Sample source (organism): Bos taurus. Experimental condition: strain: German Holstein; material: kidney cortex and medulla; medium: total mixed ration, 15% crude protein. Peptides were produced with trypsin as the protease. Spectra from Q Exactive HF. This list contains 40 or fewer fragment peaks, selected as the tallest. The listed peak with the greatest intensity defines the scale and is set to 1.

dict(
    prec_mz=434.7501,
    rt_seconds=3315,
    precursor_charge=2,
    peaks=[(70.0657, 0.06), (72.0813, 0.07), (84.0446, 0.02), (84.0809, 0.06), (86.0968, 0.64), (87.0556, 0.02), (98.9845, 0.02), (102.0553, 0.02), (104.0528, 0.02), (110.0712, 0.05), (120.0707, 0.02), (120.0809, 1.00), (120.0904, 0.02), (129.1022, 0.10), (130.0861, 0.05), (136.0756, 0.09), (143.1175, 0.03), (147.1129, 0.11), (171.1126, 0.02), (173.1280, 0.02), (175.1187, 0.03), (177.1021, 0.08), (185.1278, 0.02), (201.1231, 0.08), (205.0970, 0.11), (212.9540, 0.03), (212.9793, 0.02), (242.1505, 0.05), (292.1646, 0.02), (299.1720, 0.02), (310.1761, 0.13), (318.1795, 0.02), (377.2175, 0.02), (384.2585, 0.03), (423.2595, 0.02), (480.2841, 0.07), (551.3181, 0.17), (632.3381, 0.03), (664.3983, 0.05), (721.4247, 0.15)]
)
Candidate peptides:
- FGIAGLYK 0.99
Formula: C43H65N9O10 | Precursor error: +0.2 ppm | Backbone bonds with an ion: 7 of 7 | Protein match: Peroxisomal membrane protein PMP34 (SLC25A17, Q2KJJ1) | Residues: 261-268 | Organism: Bos taurus | Residues the ladder does not order: none
Peak annotations:
* 120.0809 = imm. F
* 86.0968 = imm. L/I
* 551.3181 = y5
* 721.4247 = y7
* 310.1761 = y2
* 147.1129 = y1
* 205.0970 = b2
* 129.1022 = y1-18
* 136.0756 = imm. Y
* 177.1021 = a2
* 480.2841 = y4
* 84.0809 = imm. K-17
* 242.1505 = int. GIA
* 664.3983 = y6
* 130.0861 = y1-17
* 143.1175 = int. GI-28
* 423.2595 = y3
* 318.1795 = b3
* 299.1720 = int. GIAG
* 292.1646 = y2-18
* 171.1126 = int. GI
* 185.1278 = int. IA